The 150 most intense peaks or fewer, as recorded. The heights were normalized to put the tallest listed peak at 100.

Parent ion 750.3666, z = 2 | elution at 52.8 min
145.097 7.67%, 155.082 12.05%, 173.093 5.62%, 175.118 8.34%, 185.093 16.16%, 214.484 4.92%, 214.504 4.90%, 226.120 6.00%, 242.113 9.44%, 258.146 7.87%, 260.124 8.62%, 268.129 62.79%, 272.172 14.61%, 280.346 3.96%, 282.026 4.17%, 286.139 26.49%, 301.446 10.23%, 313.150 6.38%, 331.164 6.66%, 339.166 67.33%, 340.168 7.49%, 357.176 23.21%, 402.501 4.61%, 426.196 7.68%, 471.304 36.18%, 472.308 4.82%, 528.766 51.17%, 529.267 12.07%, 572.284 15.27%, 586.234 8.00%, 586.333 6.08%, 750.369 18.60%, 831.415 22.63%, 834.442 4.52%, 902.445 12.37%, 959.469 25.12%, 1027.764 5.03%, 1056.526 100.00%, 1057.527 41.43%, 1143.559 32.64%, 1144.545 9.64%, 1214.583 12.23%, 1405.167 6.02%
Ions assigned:
175.118,y1
272.172,y2
471.304,y4
586.333,y5
831.415,y8
902.445,y9
959.469,y10
1056.526,y11
528.766,y11^2+
1143.559,y12
572.284,y12^2+
1214.583,y13
185.093,b2
286.139,b3
357.176,b4
268.129,b3-H2O
339.166,b4-H2O
426.196,b5-H2O
258.146,a3
750.369,p^2+
145.097,int(AT-CO)
155.082,int(PG)
173.093,int(AT)
226.120,int(PGA)
242.113,int(SPG)
260.124,int(TAS)
313.150,int(ASPG)
331.164,int(ATAS)
340.168,b4-H2O isotope
472.308,y4 isotope
529.267,y11^2+ isotope
1057.527,y11 isotope
Proposed sequence: (+42.01)-AATASPGAGGMDAKPR (99%)
Formula: C61H102N20O22S
Calculated mass: 1498.7198 Da
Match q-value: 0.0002
From protein: Mitochondrial 2-oxoglutarate/malate carrier protein (SLC25A11, A0A0B8RT73)
Protein positions: 2-17
Organism: Sus scrofa
Observed mass: 1498.719 Da

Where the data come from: The biological source of the sample is Sus scrofa domesticus. Digestion of the proteins employed trypsin. How were the spectra acquired? On Q Exactive HF, using HCD.